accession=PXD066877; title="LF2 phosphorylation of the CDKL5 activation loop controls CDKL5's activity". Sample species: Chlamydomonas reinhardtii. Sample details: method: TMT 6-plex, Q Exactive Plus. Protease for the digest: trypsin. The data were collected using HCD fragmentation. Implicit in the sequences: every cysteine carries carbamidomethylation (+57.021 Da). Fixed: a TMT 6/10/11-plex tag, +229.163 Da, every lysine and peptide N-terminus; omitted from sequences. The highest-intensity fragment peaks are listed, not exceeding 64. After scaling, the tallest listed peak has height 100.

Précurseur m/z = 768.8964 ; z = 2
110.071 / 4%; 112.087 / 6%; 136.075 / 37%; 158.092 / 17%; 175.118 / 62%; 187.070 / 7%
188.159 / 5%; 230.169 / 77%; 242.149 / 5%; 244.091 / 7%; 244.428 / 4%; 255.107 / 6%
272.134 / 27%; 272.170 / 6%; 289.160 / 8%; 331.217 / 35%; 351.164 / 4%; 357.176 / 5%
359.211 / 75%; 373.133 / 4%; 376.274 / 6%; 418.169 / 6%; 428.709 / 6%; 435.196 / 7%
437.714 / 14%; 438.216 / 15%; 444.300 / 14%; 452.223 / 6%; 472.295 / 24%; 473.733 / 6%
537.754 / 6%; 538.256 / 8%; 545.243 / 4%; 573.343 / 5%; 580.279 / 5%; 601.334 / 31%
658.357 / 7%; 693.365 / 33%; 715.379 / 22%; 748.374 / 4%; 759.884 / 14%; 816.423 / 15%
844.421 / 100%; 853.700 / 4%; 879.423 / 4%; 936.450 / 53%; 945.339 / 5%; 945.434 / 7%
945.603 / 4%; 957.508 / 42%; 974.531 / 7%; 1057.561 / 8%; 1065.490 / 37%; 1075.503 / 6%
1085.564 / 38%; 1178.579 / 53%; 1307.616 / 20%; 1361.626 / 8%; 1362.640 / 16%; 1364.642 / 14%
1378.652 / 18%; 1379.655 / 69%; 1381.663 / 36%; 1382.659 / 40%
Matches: {"EIEGGELQYNR": 0.99}
Mods: only the fixed ones; Intensity explained: 72%; Bond coverage: 10 of 10; Neutral mass: 1535.778 Da
Ions assigned:
110.071 / 4% "n/a"; 112.087 / 6% "R-NH3 immonium"; 136.075 / 37% "Y immonium"; 158.092 / 17% "y1-NH3"; 175.118 / 62% "y1"; 187.070 / 7% "int(EG)"
188.159 / 5% "n/a"; 230.169 / 77% "intact tag"; 242.149 / 5% "int(LQ)"; 244.091 / 7% "int(EGG)"; 244.428 / 4% "n/a"; 255.107 / 6% "n/a"
272.134 / 27% "y2-NH3"; 272.170 / 6% "n/a"; 289.160 / 8% "y2"; 331.217 / 35% "a1"; 351.164 / 4% "n/a"; 357.176 / 5% "int(IEGG)"
359.211 / 75% "b1"; 373.133 / 4% "int(EGGE)"; 376.274 / 6% "n/a"; 418.169 / 6% "n/a"; 428.709 / 6% "n/a"; 435.196 / 7% "y3-NH3"
437.714 / 14% "n/a"; 438.216 / 15% "n/a"; 444.300 / 14% "a2"; 452.223 / 6% "y3"; 472.295 / 24% "b2"; 473.733 / 6% "n/a"
537.754 / 6% "n/a"; 538.256 / 8% "n/a"; 545.243 / 4% "n/a"; 573.343 / 5% "a3"; 580.279 / 5% "y4"; 601.334 / 31% "b3"
658.357 / 7% "b4"; 693.365 / 33% "y5"; 715.379 / 22% "b5"; 748.374 / 4% "n/a"; 759.884 / 14% "p-H2O 2+"; 816.423 / 15% "a6"
844.421 / 100% "b6"; 853.700 / 4% "n/a"; 879.423 / 4% "y7"; 936.450 / 53% "y8"; 945.339 / 5% "n/a"; 945.434 / 7% "n/a"
945.603 / 4% "n/a"; 957.508 / 42% "b7"; 974.531 / 7% "n/a"; 1057.561 / 8% "a8"; 1065.490 / 37% "y9"; 1075.503 / 6% "n/a"
1085.564 / 38% "b8"; 1178.579 / 53% "y10"; 1307.616 / 20% "n/a"; 1361.626 / 8% "n/a"; 1362.640 / 16% "n/a"; 1364.642 / 14% "n/a"
1378.652 / 18% "n/a"; 1379.655 / 69% "n/a"; 1381.663 / 36% "n/a"; 1382.659 / 40% "n/a"